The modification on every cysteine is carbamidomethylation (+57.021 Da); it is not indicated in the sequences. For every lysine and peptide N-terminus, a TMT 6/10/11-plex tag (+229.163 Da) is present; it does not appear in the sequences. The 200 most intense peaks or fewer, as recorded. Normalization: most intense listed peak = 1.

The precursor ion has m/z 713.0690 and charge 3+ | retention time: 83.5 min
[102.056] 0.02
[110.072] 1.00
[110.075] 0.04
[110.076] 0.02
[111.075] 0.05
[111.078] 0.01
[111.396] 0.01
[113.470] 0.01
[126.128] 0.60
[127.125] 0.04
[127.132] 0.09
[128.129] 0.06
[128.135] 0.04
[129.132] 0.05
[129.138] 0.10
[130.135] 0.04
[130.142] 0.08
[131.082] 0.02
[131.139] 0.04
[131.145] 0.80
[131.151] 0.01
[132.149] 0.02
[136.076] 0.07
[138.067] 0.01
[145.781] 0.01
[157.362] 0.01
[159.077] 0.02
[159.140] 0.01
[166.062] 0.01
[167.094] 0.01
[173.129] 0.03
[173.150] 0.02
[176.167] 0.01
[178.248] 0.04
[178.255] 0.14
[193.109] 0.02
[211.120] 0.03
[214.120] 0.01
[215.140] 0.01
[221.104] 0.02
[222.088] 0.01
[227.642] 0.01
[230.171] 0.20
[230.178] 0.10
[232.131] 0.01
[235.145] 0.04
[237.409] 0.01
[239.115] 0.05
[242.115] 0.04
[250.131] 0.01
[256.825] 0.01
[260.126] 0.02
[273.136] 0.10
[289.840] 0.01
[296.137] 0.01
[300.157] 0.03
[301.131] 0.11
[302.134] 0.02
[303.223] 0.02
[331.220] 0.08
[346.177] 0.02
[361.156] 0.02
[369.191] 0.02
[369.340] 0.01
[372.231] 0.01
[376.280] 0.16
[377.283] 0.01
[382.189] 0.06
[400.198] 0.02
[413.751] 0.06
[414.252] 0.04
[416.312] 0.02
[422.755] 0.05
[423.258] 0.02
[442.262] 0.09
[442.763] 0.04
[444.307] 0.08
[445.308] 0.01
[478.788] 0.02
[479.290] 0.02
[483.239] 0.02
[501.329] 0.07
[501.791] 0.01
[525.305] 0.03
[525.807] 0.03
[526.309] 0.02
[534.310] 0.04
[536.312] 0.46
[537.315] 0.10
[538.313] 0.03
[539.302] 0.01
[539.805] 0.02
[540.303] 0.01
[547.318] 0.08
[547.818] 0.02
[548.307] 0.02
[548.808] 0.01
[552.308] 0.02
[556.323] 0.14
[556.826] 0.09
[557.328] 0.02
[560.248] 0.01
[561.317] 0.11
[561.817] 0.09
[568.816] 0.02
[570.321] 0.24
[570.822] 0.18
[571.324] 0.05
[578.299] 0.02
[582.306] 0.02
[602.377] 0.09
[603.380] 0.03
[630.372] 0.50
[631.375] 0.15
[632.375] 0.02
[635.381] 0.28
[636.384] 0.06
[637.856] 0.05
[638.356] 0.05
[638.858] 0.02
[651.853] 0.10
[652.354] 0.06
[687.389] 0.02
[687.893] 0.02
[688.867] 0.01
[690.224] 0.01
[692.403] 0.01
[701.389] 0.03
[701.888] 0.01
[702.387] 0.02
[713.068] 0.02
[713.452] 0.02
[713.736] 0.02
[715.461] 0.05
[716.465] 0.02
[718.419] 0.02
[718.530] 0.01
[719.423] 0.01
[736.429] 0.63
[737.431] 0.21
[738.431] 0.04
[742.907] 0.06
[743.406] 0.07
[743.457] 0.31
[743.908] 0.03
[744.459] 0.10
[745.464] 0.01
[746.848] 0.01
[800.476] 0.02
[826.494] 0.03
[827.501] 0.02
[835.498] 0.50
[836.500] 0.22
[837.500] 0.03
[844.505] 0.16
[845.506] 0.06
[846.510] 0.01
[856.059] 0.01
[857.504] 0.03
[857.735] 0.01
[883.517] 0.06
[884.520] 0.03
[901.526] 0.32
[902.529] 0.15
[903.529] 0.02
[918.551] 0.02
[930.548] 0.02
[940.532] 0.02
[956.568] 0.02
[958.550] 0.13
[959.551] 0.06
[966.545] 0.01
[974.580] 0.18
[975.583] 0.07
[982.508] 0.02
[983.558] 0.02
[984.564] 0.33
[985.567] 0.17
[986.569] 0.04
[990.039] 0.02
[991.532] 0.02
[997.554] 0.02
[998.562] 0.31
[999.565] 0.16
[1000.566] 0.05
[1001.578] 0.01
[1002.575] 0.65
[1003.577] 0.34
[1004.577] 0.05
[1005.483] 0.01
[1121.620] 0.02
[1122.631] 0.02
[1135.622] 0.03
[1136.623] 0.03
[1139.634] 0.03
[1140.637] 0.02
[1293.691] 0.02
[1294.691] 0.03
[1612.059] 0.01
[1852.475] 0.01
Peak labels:
102.056	E immonium
110.072	H immonium
111.075	H immonium isotope
126.128	tag reporter
127.125	tag reporter
127.132	tag reporter
128.129	tag reporter
128.135	tag reporter
129.132	tag reporter
129.138	tag reporter
130.135	tag reporter
130.142	tag reporter
131.082	internal-TG-CO
131.139	tag reporter
131.145	tag reporter
131.151	tag reporter
132.149	tag reporter isotope
136.076	Y immonium
159.077	internal-TG
211.120	internal-TH-CO
215.140	internal-IT
221.104	internal-TH-H2O
230.171	tag ion
239.115	internal-TH
242.115	internal-TGT-H2O
260.126	internal-TGT
273.136	internal-HY-CO
296.137	internal-GTH
300.157	internal-IGE
301.131	internal-HY
302.134	internal-HY isotope
303.223	a1
331.220	b1
361.156	internal-TVC
376.280	y1
377.283	y1 isotope
416.312	a2
444.307	b2
445.308	b2 isotope
501.329	b3
536.312	y2
537.315	y2 isotope
538.313	y2 2nd isotope
561.317	b9-H2O²⁺
561.817	b9-H2O²⁺ isotope
570.321	b9²⁺
570.822	b9²⁺ isotope
571.324	b9²⁺ 2nd isotope
602.377	a4
603.380	a4 isotope
630.372	b4
631.375	b4 isotope
632.375	b4 2nd isotope
635.381	y3
636.384	y3 isotope
651.853	b10²⁺
652.354	b10²⁺ isotope
688.867	y10-H2O²⁺
701.389	b11²⁺
701.888	b11²⁺ isotope
702.387	b11²⁺ 2nd isotope
713.068	precursor³⁺
715.461	a5
716.465	a5 isotope
718.419	y4-H2O
719.423	y4-H2O isotope
736.429	y4
737.431	y4 isotope
738.431	y4 2nd isotope
742.907	b12-H2O²⁺
743.406	b12-H2O²⁺ isotope
743.457	b5
743.908	b12-H2O²⁺ 2nd isotope
744.459	b5 isotope
745.464	b5 2nd isotope
826.494	b6-H2O
827.501	b6-H2O isotope
835.498	y5
836.500	y5 isotope
837.500	y5 2nd isotope
844.505	b6
845.506	b6 isotope
846.510	b6 2nd isotope
883.517	b7-H2O
884.520	b7-H2O isotope
901.526	b7
902.529	b7 isotope
903.529	b7 2nd isotope
974.580	a8
975.583	a8 isotope
984.564	b8-H2O
985.567	b8-H2O isotope
986.569	b8-H2O 2nd isotope
998.562	y6
999.565	y6 isotope
1000.566	y6 2nd isotope
1002.575	b8
1003.577	b8 isotope
1004.577	b8 2nd isotope
1121.620	b9-H2O
1122.631	b9-H2O isotope
1135.622	y7
1136.623	y7 isotope
1139.634	b9
1140.637	b9 isotope
1293.691	y9
1294.691	y9 isotope
Peptide: TIGEITGTHYVTVCK
Estimated probability: 99%
Mods: only the fixed ones
Chemical formula: C89[13C]8H159N21[15N]2O28S
Monoisotopic mass: 2136.1655 Da
Explained intensity: 83%
Protein: Transcriptional regulator, Crp/Fnr family (Dhaf_0714, B8FVZ2)
Residues: 182-196
Organism: Desulfitobacterium hafniense
Precursor neutral mass: 2136.185 Da
Order not fixed by the main ion series: none

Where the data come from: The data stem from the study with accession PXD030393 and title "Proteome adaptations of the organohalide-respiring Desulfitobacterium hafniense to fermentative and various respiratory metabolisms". The sample was prepared from Desulfitobacterium hafniense DCB-2. Experimental condition: strain: DCB-2; material: cells; extract: OFF-Gel peptide fraction; fraction: 09. Proteins were cut into peptides with trypsin. The measurements used Orbitrap Fusion Lumos as the mass spectrometer and HCD for fragmentation.